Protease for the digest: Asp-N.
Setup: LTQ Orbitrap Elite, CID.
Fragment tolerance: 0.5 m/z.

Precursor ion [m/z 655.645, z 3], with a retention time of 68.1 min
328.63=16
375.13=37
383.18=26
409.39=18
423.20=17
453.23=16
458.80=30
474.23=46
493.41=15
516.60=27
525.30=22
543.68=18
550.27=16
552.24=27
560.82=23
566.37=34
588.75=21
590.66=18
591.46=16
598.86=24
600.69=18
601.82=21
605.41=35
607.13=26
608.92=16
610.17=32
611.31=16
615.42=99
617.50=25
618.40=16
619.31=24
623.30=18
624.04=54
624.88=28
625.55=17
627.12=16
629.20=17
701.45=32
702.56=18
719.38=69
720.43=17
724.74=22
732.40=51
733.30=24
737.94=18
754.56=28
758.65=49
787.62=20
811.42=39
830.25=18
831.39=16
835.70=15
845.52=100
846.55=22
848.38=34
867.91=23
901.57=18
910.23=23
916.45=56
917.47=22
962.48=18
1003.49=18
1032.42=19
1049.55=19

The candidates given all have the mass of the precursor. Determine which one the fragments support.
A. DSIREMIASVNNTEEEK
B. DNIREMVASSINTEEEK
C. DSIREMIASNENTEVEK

It is C, DSIREMIASNENTEVEK.

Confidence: 99%
Ions assigned: y3 = 375.13; y5 = 605.41; y6 = 719.38; y7 = 848.38; y8 = 962.48; y9 = 1049.55; y9²⁺ = 525.30; y10²⁺ = 560.82; b6 = 732.40; b7²⁺ = 423.20; b8 = 916.45; b8²⁺ = 458.80; b9 = 1003.49; b11²⁺ = 624.04; b16²⁺ = 910.23; b9-H2O²⁺ = 493.41; y11²⁺ or y16³⁺ = 617.50; b15²⁺ or b7 = 845.52; y6+i = 720.43; b6+i = 733.30; b8+i = 917.47